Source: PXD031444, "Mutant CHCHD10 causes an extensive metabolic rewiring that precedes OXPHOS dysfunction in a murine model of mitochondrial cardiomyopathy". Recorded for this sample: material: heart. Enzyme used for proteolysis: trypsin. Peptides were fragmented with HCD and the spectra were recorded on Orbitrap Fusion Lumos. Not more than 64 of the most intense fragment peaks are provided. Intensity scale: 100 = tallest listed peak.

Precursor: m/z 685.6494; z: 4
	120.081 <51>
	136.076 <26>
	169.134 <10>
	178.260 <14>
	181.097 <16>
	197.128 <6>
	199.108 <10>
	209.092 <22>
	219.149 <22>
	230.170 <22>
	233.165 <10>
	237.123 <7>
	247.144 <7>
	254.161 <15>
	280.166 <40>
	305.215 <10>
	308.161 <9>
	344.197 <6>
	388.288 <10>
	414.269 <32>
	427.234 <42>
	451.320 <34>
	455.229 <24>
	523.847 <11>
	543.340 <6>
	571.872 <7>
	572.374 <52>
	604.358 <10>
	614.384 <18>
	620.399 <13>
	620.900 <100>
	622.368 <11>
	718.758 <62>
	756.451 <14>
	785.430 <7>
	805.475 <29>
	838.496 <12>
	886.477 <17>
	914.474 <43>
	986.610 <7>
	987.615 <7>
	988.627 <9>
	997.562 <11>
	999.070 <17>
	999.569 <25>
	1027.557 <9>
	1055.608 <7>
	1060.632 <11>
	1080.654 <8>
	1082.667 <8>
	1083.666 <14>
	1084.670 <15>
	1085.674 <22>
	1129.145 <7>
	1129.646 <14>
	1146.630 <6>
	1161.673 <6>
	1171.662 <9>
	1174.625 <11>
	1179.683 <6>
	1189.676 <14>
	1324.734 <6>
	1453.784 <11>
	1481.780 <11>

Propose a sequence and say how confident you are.
EPVFIPRPGITYEPPK[+304.2071]YK[+304.2071] (confidence 99%)

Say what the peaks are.
y1 451.32
y2 614.38
y3^2 523.85
y4^2 572.37
y5^2 620.90
y5^3 414.27
y13^3 718.76
y14^3 756.45
y15^3 805.48
y15^4 604.36
y16^3 838.50
b2-18 209.09
b3-18 308.16
b4-18 455.23
b11-18 1189.68
b13-18 1481.78
a2 199.11
PV-28 internal 169.13
PV internal 197.13
VF-28 internal 219.15
VF internal 247.14
PR internal 254.16
PVF internal 344.20
PRPGIT internal 622.37
immonium F 120.08
immonium Y 136.08
intact tag 305.22